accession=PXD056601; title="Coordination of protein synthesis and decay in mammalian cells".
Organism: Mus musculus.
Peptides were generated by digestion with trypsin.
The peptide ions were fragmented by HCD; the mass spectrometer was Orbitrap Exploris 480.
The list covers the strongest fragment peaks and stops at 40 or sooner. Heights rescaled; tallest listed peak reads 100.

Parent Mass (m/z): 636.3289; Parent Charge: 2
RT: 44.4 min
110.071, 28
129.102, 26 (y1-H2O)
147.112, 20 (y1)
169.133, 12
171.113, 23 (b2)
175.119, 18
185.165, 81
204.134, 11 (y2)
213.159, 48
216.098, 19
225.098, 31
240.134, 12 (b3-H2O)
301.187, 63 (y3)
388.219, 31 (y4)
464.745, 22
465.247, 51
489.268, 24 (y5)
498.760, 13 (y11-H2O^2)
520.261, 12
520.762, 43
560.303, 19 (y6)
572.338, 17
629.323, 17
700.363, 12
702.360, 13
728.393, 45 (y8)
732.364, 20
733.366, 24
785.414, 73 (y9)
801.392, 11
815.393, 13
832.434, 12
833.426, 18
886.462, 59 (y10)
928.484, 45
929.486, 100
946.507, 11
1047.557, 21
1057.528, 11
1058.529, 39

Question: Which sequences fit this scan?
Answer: LGSQTGPAATSPGK (fairly confident)

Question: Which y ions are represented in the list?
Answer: y1, y2, y3, y4, y5, y6, y8, y9 and y10.